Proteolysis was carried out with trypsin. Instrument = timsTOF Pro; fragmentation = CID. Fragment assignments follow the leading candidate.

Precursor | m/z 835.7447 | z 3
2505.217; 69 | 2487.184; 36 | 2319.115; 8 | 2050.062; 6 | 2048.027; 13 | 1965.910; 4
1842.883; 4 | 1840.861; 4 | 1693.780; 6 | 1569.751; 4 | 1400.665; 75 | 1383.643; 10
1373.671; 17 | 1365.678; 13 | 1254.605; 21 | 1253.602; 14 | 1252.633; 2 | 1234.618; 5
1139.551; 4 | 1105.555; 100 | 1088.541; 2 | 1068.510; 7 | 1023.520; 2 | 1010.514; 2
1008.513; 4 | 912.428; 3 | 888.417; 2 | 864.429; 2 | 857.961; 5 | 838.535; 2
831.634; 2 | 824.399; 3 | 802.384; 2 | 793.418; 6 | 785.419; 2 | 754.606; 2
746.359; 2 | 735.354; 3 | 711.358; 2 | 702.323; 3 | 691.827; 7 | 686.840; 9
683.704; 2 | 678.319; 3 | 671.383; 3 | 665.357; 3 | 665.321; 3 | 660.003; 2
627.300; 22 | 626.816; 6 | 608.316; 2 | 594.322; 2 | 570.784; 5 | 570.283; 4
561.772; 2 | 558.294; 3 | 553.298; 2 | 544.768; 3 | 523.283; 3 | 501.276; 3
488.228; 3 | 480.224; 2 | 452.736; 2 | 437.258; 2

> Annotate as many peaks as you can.
1105.555 [y11], 1400.665 [b14], 2505.217 [precursor], 627.300 [b13^2], 1254.605 [b13 isotope], 1253.602 [b13], 1383.643 [b14-NH3], 2319.115 [y23], 1068.510 [b11], 691.827 [b14-H2O^2], 793.418 [y8], 626.816 [y12^2], 1234.618 [y12-H2O], 570.784 [b12^2 isotope], 1840.861 [b18], 570.283 [b12^2], 1008.513 [y10], 1965.910 [b20-NH3], 1139.551 [b12], 665.357 [y7], 544.768 [y11-NH3^2], 523.283 [y5], 912.428 [b18-NH3^2], 864.429 [b9], 608.316 [b6], 1088.541 [y11-NH3], 561.772 [b12-NH3^2], 594.322 [y6], 452.736 [y9-NH3^2], 480.224 [int FANF], 1252.633 [y12]

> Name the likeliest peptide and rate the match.
  SVLGNHQGAGFANFPSQQAASAFAK (0.99)

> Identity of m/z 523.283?
Peak at m/z 523.283, assigned y5: the last 5 residues (SAFAK), charge 1+.

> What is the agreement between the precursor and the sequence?
With a calculated m/z of 835.7472, the error comes to -3.0 ppm.

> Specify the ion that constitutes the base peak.
m/z 1105.555 is y11: the last 11 residues (PSQQAASAFAK), charge 1+.